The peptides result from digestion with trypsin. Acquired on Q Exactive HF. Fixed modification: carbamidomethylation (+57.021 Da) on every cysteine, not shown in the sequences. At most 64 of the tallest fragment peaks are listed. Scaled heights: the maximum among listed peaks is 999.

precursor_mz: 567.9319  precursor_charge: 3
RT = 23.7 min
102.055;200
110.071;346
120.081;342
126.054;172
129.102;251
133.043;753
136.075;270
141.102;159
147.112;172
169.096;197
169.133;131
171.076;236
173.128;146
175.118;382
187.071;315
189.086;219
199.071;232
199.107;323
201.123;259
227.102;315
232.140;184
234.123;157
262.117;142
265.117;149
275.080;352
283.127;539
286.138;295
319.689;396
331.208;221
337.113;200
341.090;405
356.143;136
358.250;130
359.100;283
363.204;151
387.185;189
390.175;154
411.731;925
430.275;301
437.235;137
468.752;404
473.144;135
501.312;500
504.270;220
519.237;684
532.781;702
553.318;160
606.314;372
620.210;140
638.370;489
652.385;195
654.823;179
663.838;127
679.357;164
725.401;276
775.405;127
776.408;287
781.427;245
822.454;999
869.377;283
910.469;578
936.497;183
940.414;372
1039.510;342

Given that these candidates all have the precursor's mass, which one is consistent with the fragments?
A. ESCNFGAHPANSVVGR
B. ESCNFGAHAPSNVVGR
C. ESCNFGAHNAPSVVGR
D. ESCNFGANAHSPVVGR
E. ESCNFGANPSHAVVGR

Candidate E, ESCNFGANPSHAVVGR.

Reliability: 99%
Peak annotations:
* 175.12 = y1+
* 232.14 = y2+
* 331.21 = y3+
* 430.28 = y4+
* 501.31 = y5+
* 638.37 = y6+
* 319.69 = y6++
* 725.40 = y7+
* 363.20 = y7++
* 822.45 = y8+
* 411.73 = y8++
* 936.50 = y9+
* 468.75 = y9++
* 504.27 = y10++
* 532.78 = y11++
* 606.31 = y12++
* 654.82 = y13-NH3++
* 199.07 = b2-H2O+
* 359.10 = b3-H2O+
* 473.14 = b4-H2O+
* 620.21 = b5-H2O+
* 102.06 = a1+
* 189.09 = a2+
* 234.12 = int. NF-CO
* 262.12 = int. NF
* 275.08 = int. CN
* 390.18 = int. NFGA
* 110.07 = Imm-H
* 120.08 = Imm-F
* 133.04 = Imm-C(cam)